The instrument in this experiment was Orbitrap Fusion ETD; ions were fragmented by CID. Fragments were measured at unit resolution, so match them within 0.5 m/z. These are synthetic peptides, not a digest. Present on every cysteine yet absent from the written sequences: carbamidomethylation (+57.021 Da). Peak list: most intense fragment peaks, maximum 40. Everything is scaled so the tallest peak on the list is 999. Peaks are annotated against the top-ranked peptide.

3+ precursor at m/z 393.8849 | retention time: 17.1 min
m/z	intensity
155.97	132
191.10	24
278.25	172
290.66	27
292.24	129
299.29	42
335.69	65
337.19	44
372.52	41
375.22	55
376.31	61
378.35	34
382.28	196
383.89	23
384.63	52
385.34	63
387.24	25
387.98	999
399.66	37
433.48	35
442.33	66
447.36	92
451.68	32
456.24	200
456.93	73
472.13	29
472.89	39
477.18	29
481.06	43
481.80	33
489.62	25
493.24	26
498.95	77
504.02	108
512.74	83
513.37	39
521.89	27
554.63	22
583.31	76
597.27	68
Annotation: 155.97 (y1), 382.28 (y3), 597.27 (y5), 299.29 (y5(2+)), 375.22 (b3), 583.31 (b5), 292.24 (b5(2+)), 335.69 (b6(2+)), 399.66 (b7(2+)), 456.24 (b8(2+)), 512.74 (b9(2+)), 493.24 (y4-17), 447.36 (b8-18(2+)), 504.02 (b9-18(2+)), 191.10 (a2), 387.98 (p-18(3+))
Proposed sequence: AFRAHSQLIH 0.99
Modifications: none | Chemical formula: C53H82N18O13 | Precursor error: +1.7 ppm | Backbone bonds with an ion: 6 of 9 | Measured neutral mass: 1178.633 Da